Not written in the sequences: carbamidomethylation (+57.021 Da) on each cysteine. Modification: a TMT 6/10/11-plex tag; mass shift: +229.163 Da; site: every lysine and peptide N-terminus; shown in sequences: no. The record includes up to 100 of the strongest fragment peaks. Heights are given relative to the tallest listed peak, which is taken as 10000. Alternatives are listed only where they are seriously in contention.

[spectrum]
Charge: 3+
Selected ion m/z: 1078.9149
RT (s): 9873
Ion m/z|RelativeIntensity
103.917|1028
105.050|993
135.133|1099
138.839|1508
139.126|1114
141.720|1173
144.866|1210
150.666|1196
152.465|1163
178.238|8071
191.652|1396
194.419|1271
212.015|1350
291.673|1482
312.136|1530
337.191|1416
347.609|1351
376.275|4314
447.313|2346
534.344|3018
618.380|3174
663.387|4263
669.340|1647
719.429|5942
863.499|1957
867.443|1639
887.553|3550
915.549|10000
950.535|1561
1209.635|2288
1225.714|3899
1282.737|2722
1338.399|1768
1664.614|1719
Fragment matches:
m/z 376.28: y1
m/z 447.31: y2
m/z 534.34: y3
m/z 618.38: b4
m/z 663.39: y4
m/z 719.43: b5
m/z 863.50: y6
m/z 887.55: a7
m/z 915.55: b7
m/z 950.54: y7
m/z 1209.64: y9
m/z 1225.71: b11
m/z 1282.74: b12
Top hit: AGFITPVPGGVGPMTVAMLMQSTVESAK, good, 90%
PTMs: only the fixed ones | Error: -1.2 ppm | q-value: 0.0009 | Protein: C-1-tetrahydrofolate synthase, cytoplasmic (MTHFD1, A0ABI8A560) | Neutral mass: 3233.723 Da

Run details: Sample source (organism): Felis catus. Sample conditions: material: kidney medulla. The enzyme used for digestion was trypsin. For these measurements the instrument was Orbitrap Fusion Lumos.